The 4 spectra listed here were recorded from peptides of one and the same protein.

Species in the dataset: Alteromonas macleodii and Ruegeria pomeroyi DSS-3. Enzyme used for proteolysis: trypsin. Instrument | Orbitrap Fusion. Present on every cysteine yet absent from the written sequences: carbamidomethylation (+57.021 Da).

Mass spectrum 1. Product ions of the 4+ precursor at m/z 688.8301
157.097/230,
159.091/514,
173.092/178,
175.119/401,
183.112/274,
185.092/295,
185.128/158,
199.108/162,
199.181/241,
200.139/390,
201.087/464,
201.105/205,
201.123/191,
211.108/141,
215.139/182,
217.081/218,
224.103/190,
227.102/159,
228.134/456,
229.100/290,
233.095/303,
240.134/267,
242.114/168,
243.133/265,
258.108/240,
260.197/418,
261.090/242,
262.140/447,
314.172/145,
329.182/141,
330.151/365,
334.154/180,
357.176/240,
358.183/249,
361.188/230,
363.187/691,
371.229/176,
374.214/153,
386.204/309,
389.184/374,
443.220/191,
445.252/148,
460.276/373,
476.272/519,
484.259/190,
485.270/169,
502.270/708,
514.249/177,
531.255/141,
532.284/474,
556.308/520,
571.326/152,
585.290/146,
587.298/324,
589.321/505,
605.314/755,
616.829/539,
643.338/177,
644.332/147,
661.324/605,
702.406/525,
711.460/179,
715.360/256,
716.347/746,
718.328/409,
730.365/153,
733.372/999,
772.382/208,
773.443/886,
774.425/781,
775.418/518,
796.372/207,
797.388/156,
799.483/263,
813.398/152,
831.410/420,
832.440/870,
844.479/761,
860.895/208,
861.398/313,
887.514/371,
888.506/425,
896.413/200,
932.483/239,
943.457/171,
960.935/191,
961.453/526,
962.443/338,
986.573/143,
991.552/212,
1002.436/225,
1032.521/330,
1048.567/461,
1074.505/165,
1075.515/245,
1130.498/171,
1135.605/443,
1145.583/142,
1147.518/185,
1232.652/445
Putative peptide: AKADGISEDDQKFWEAEVQELTDK 99%
Peak assignments:
- y6, 733.37
- y7, 832.44
- y5, 605.31
- y6-NH3, 716.35
- y3, 363.19
- b6, 556.31
- y4, 476.27
- Imm-W, 159.09
- y2, 262.14
- b2, 200.14
- y9, 1032.52
- y5-H2O, 587.30
- b15 2+ M+1, 861.40
- b4, 386.20
- b4-NH3 2+, 185.09
- b2-NH3, 183.11
- y6-H2O, 715.36
- y6-H2O 2+, 358.18
- EVQ internal, 357.18
- b10, 1002.44
- b8, 772.38
- b15 2+, 860.90
- b14 2+, 796.37
- b16 2+, 896.41
- b5, 443.22
- b17 2+, 960.94
- y3-H2O 2+, 173.09
- b7, 643.34
- b11, 1130.50
- b19 2+, 1074.51
- b14 3+, 531.26
Another precursor seems to contribute: MEKIPMTPSGFAALEAELK (3+, m/z 688.36): y2 260.20, b2 261.09, b3 389.18, y4 460.28, b4 502.27, y5 589.32, y6 702.41, b6 730.37, y7 773.44, b7 831.41, y8 844.48, y9 991.55, y10 1048.57, y11 1135.61, y12 1232.65

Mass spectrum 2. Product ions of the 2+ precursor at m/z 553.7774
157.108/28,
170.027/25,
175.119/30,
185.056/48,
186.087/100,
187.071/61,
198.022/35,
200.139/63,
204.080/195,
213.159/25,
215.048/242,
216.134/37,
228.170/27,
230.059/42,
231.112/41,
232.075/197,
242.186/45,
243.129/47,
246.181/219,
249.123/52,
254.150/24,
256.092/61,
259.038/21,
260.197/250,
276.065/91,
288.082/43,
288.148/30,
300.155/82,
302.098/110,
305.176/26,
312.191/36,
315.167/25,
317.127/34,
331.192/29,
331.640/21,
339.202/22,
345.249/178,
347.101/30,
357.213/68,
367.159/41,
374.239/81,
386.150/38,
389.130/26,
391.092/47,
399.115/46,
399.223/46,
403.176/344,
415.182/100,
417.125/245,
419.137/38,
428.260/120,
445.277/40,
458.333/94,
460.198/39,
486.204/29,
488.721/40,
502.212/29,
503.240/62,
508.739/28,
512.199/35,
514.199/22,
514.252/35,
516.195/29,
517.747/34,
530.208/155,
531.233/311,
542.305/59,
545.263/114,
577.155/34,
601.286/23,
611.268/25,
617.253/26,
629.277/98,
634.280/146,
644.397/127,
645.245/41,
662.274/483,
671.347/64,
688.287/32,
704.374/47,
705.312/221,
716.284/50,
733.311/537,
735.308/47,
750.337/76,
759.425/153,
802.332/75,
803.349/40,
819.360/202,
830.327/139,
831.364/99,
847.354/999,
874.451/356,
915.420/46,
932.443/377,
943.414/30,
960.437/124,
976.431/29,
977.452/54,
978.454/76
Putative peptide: RMDGAMANLK 99%
Peak assignments:
- b8, 847.35
- b7, 733.31
- b6, 662.27
- a9, 932.44
- b3, 403.18
- b5, 531.23
- y2, 260.20
- a7, 705.31
- a8, 819.36
- a6, 634.28
- b8-NH3, 830.33
- b9, 960.44
- p-NH3 2+, 545.26
- AN internal, 186.09
- y3, 374.24
- y3-NH3, 357.21
- a5, 503.24
- b7-NH3, 716.28
- y7, 704.37
- y2-H2O, 242.19
- b6-NH3, 645.25
- b7 2+, 367.16
- y4, 445.28
- b4, 460.20
- b3-NH3, 386.15
- MAN internal, 317.13
- b9-NH3, 943.41
- b2, 288.15
- b6 2+, 331.64

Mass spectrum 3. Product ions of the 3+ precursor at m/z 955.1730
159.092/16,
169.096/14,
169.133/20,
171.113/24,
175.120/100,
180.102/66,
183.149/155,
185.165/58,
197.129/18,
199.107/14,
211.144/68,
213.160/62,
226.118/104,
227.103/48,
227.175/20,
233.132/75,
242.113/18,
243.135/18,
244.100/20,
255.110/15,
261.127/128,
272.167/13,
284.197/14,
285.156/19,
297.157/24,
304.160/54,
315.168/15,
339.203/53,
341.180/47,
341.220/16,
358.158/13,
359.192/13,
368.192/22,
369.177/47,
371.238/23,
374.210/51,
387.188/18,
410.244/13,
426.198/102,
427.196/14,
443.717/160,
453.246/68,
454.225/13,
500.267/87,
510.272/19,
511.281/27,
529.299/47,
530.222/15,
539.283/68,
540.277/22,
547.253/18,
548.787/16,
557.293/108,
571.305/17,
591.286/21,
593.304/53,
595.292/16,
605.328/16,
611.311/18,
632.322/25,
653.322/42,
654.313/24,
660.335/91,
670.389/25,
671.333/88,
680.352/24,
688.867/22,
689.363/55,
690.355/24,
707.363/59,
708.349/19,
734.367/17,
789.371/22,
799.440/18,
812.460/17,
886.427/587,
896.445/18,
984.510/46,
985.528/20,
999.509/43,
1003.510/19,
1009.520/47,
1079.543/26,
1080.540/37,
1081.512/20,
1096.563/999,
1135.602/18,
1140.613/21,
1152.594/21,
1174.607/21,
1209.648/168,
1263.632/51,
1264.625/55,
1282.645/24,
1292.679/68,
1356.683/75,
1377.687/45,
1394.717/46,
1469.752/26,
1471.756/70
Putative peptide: ESGLGINPQLNGTIIM[Oxidation]LPIPELNEER 90%
Peak assignments:
- y9, 1096.56
- y7, 886.43
- y10, 1209.65
- y7 2+, 443.72
- LP-CO internal, 183.15
- IM[Oxidation] internal, 261.13
- b6, 557.29
- PQ internal, 226.12
- b5-H2O, 426.20
- y1, 175.12
- y5, 660.34
- b7, 671.33
- y8 2+, 500.27
- y11, 1356.68
- IM[Oxidation]-CO internal, 233.13
- INPQ internal, 453.25
- b6-H2O, 539.28
- LP internal, 211.14
- y11-CH4SO, 1292.68
- b13-NH3, 1264.63
- y2, 304.16
- PQL internal, 339.20
- IIM[Oxidation] internal, 374.21
- b13-H2O, 1263.63
- PE internal, 227.10
- b4-H2O, 369.18
- b10, 1009.52
- a6, 529.30
- y17 2+, 984.51
- b14, 1394.72
- b14-NH3, 1377.69
- y8, 999.51
- b7-H2O, 653.32
- y9-NH3, 1079.54
- y12, 1469.75
- b7-NH3, 654.31
- GL internal, 171.11
- y9-NH3 2+, 540.28
- y6, 789.37
- II internal, 227.18
- GIN internal, 285.16
- PQLNGT internal, 611.31
- b9, 896.45
- b4, 387.19
- EL internal, 243.14
- y4, 547.25
- GLGI internal, 341.22
- y10 2+, 605.33
- y9 2+, 548.79
- SGLG internal, 315.17
- y4-NH3, 530.22
- PE-CO internal, 199.11
- LGI internal, 284.20
- a4, 359.19

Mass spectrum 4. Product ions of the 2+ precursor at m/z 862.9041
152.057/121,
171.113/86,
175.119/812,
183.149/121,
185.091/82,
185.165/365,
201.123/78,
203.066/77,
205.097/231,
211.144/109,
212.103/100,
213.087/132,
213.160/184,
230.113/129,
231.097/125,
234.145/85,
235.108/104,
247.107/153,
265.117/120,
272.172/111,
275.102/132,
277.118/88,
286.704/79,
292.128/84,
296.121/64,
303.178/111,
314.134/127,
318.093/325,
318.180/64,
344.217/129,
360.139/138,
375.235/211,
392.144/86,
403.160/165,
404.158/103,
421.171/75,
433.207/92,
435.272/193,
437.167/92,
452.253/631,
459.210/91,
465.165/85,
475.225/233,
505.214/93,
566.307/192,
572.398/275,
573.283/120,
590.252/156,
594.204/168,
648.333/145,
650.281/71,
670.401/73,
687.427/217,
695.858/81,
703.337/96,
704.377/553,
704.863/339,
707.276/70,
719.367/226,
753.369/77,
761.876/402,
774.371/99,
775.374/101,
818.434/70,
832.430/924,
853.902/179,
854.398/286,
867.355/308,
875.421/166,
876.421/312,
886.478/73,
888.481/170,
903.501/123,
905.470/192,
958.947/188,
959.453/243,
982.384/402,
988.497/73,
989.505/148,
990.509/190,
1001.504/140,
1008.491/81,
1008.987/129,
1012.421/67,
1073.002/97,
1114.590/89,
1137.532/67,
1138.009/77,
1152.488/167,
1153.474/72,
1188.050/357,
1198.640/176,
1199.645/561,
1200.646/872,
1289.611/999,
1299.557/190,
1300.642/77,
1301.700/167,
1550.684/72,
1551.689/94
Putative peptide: SDDFELDTDDLKRR 99%
Peak assignments:
- y1, 175.12
- y7 2+, 452.25
- y12 2+, 761.88
- b3, 318.09
- p-NH3 2+, 854.40
- y4, 572.40
- y5, 687.43
- y9 2+, 566.31
- p-H2O 2+, 853.90
- b5, 594.20
- y8-NH3, 1001.50
- y7, 903.50
- b13 M+1, 1551.69
- a4, 437.17
- ELDT internal, 459.21
- y9-NH3, 1114.59
- DFE internal, 392.14
- b4, 465.17
- y11-NH3 2+, 695.86
- y12-NH3 2+, 753.37
- b2, 203.07
- y7-NH3, 886.48
- y5-NH3, 670.40
- b13, 1550.68
Another precursor seems to contribute: IVTEEVPRQQEEEDSVASADLSR (3+, m/z 863.09): b2 213.16, y3 375.24, y6 648.33, y7 719.37, y8 818.43, y9 905.47

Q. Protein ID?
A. Ribosome-recycling factor (frr, Q5LSV2, Ruegeria pomeroyi).

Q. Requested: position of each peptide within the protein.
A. SDDFELDTDDLKRR (2-15), RMDGAMANLK (15-24), ESGLGINPQLNGTIIMLPIPELNEER (87-112), AKADGISEDDQKFWEAEVQELTDK (145-168).

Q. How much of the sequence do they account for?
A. 39% coverage, from 73 of 187 residues.